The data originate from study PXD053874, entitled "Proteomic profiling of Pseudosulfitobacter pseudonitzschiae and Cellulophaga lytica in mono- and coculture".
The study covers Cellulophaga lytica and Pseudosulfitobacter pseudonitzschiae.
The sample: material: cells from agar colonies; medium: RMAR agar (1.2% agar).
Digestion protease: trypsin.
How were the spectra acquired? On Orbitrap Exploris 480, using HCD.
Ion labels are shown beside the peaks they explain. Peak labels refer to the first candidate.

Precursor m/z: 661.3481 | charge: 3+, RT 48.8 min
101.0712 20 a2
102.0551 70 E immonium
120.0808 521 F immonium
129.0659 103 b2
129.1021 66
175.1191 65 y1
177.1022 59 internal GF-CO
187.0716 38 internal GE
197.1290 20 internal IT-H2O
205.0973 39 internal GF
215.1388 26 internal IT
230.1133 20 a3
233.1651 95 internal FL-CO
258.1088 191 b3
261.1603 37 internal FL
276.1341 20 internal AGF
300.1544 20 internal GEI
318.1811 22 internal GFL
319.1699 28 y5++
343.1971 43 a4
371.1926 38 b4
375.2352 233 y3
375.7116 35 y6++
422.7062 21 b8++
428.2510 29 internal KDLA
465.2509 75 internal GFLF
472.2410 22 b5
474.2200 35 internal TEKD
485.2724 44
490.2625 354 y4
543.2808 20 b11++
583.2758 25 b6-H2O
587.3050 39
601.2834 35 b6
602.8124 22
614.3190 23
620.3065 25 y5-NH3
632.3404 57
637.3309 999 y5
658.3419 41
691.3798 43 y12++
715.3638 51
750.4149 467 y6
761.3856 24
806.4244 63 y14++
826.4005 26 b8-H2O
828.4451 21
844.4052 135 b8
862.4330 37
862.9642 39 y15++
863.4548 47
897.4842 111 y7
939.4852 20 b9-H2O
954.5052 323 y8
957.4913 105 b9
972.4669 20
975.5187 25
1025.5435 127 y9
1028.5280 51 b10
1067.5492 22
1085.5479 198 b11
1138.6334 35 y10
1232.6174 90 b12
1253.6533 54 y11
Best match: AGEITEKDLAGFLFDSLR
Assignment confidence: very strong, 99%
Modifications: none | Calculated monoisotopic mass: 1981.0157 Da | Matched intensity: 91% | Bonds covered: 15 of 17 | Order taken from the database: A1-G2, S16-L17